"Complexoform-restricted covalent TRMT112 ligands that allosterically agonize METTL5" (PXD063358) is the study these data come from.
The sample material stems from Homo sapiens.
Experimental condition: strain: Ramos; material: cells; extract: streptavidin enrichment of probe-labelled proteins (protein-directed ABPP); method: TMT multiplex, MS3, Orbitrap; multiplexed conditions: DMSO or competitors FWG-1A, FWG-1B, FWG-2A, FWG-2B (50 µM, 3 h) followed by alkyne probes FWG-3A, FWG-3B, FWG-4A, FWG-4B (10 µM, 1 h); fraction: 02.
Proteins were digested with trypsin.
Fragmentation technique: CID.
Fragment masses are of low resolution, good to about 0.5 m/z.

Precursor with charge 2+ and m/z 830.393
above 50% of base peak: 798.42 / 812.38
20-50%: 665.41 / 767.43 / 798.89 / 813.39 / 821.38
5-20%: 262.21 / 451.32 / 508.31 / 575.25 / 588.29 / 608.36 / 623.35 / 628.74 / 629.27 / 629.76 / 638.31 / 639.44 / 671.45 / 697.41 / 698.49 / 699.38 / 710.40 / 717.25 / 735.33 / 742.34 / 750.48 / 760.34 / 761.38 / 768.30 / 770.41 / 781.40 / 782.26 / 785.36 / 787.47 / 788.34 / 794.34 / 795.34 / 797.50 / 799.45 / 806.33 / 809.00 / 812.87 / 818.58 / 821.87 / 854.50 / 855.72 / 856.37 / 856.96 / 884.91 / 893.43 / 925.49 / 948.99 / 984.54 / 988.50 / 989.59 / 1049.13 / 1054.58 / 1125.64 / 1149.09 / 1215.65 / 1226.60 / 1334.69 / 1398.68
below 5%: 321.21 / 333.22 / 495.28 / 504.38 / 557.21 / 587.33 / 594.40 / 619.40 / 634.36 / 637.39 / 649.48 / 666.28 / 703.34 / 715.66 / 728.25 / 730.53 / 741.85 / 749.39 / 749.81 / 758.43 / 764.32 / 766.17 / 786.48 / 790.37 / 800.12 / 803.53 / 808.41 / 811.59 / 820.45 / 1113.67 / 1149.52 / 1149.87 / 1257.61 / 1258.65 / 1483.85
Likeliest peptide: SGSMATAEASGSDGK[TMTpro]
Chance of being right: 99%
PTMs: a TMTpro tag on K15
Monoisotopic mass: 1658.7742 Da
Share of listed intensity explained: 20%
Backbone bonds with an ion: 11 of 14
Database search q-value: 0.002
Taxon: Homo sapiens
Annotated peaks: 451.32 is y1 | 508.31 is y2 | 588.29 is b7-H2O | 623.35 is y3 | 710.40 is y4 | 717.25 is b8-H2O | 735.33 is b8 | 750.48 is y5-NH3 | 758.43 is y13(2+) | 767.43 is y5 | 768.30 is y5 isotope | 806.33 is b9 | 821.38 is precursor-H2O(2+) | 854.50 is y6 | 893.43 is b10 | 925.49 is y7 | 1054.58 is y8 | 1125.64 is y9 | 1226.60 is y10